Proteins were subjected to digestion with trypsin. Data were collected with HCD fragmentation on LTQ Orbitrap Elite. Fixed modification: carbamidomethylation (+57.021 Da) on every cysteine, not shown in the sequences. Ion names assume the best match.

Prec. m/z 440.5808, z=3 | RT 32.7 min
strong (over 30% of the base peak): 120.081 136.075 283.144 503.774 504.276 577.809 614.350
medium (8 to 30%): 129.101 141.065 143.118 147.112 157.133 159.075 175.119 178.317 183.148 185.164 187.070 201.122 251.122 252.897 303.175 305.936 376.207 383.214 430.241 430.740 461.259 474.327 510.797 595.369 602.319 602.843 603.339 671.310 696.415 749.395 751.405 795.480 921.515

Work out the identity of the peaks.
y_5: 614.350
y_9²⁺: 510.797
y_8²⁺: 461.259
y_6²⁺: 376.207
y_1-H2O: 129.101
y_6: 751.405
y_8: 921.515
b_2: 187.070
y_1: 147.112
a_2: 159.075

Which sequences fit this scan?
ADLVGLHPIQEK
Est. probability: 99%
Next best: -

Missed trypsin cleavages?
No missed sites.

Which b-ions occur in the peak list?
b2.